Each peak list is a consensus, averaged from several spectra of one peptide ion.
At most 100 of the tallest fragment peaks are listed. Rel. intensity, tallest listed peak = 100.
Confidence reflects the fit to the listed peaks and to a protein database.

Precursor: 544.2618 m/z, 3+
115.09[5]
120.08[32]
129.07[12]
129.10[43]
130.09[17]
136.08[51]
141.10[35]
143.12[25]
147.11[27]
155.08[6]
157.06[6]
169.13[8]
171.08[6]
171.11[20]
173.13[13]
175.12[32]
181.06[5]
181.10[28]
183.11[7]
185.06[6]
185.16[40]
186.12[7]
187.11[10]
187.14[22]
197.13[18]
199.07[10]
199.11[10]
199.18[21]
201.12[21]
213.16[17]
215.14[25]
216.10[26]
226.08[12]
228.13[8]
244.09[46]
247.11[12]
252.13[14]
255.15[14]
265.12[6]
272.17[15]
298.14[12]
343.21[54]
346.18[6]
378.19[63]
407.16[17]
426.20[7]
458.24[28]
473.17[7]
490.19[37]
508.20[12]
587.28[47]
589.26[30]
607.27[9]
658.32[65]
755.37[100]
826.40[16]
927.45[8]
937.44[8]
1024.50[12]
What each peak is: 175.12: y1 | 272.17: y2 | 343.21: y3 | 458.24: y4 | 587.28: y5 | 658.32: y6 | 755.37: y7 | 378.19: y7++ | 826.40: y8 | 927.45: y9 | 1024.50: y10 | 244.09: b2 | 407.16: b3 | 508.20: b4 | 607.27: b5 | 255.15: y2-NH3 | 226.08: b2-H2O | 490.19: b4-H2O | 589.26: b5-H2O | 216.10: a2 | 169.13: internal-VP-CO | 171.11: internal-PT-CO | 173.13: internal-TV-CO | 181.10: internal-PT-H2O | 183.11: internal-TV-H2O | 197.13: internal-VP | 199.11: internal-PT | 201.12: internal-TV | 247.11: internal-YT-H2O | 265.12: internal-YT | 298.14: internal-PAE | 136.08: Y immonium
Assignment: NEYTVPTAPAEDAPR [0.99]
Modified residues: none | Theoretical neutral mass: 1629.7635 Da | Explained intensity: 66% | Cleavages seen: 13 of 14 | Species: Escherichia coli | Stretches of unproven order: N1-E2

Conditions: Sample source (organism): Escherichia coli. Fragmentation: HCD.